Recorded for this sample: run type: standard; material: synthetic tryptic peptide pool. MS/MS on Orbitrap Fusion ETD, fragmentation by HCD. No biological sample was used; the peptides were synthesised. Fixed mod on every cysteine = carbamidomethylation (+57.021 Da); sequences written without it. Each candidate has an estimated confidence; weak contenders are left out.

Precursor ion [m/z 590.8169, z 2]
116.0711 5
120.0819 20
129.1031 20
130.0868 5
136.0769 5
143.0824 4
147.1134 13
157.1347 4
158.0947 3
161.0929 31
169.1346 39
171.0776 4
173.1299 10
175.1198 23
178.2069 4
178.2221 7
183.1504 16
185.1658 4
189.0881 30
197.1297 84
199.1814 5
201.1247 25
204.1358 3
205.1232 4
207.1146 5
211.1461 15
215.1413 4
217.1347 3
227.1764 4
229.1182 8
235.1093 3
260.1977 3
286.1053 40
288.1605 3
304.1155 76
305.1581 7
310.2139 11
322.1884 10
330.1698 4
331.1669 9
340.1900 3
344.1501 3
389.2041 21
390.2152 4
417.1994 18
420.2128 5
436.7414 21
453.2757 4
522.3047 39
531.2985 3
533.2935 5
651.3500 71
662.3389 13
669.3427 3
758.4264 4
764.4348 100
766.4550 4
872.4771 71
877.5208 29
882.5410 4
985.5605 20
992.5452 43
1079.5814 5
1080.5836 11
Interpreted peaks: y1 +R (175.1198), y2 +F (322.1884), y4 +SI (522.3047), y5 +E (651.3500), y6 +I (764.4348), y7 +I (877.5208), y8 +D (992.5452), y9 +S (1079.5814), b2 +TS (189.0881), b3 +D (304.1155), b4 +I (417.1994), y1-NH3 (158.0947), b2-H2O (171.0776), b3-H2O (286.1053), a2 (161.0929), a4 (389.2041), int. SI-CO (173.1299), int. II-CO (199.1814), int. SI (201.1247), int. II (227.1764), int. DI (229.1182), int. IES (330.1698), imm. F (120.0819)
Peptide: TSDIIESIFR (confidence 99%)
Elemental formula: C52H85N13O18; Precursor error: +4.8 ppm; Explained intensity: 57%; Cleavages seen: 8 of 9; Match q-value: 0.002; Termini: one end was not made by the enzyme; Order not fixed by the main ion series: S7-I8